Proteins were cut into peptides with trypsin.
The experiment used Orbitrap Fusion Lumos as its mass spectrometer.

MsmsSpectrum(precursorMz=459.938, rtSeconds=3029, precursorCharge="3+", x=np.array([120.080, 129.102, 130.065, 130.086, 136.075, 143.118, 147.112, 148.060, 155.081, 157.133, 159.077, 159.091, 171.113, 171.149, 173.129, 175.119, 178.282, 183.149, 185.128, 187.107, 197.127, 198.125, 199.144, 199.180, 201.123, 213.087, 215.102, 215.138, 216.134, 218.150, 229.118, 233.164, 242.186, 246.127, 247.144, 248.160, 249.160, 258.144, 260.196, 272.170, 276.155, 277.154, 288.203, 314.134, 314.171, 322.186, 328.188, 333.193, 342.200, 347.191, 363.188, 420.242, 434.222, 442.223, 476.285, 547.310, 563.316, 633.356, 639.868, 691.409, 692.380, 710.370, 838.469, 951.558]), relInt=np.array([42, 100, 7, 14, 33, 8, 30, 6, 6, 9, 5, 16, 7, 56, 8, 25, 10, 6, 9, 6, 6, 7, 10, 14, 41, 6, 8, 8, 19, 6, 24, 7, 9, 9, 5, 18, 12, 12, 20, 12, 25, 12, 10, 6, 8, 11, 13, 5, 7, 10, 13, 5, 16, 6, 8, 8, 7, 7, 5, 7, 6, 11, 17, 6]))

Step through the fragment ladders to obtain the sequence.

The precursor at m/z 459.938, charge 3+, has a neutral mass of 1376.792 Da.

Take water plus a proton (19.018) as the start and read the y series from the C-terminus:
y1 148.060: +129.042 = E
y2 276.155: +128.095 = K
y3 363.188: +87.033 = S
y4 434.222: +71.034 = A
y5 547.310: +113.088 = L/I
y6 710.370: +163.060 = Y
y7 838.469: +128.099 = K
y8 951.558: +113.089 = L/I
Subtract the last y ion from the whole peptide (MH+): 426.24 = a gap of unknown composition

In the b series, reading runs from the N-terminus and begins at a proton (1.007):
b2 199.144: +198.137 = a gap consistent with V + V
b3 314.171: +115.027 = D

Given the precursor mass, the b ion at 314.171 and the y ion at 951.558 break bonds that are 113.08 apart: L/I

Putting the steps together: <198.137>DLLKYLASKE. This is not a full sequence. I and L are not distinguished.

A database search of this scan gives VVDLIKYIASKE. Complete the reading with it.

Gap 198.137 -> VV (198.137)
Calculated mass 1376.792 Da; observed 1376.792 Da.

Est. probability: 0.99
Identified fragments:
148.060 y1
276.155 y2
363.188 y3
434.222 y4
547.310 y5
710.370 y6
838.469 y7
951.558 y8
476.285 y8²⁺
639.868 y11²⁺
199.144 b2
314.171 b3
258.144 y2-H2O
171.149 a2
328.188 internal-VDL
342.200 internal-DLI
136.075 immonium Y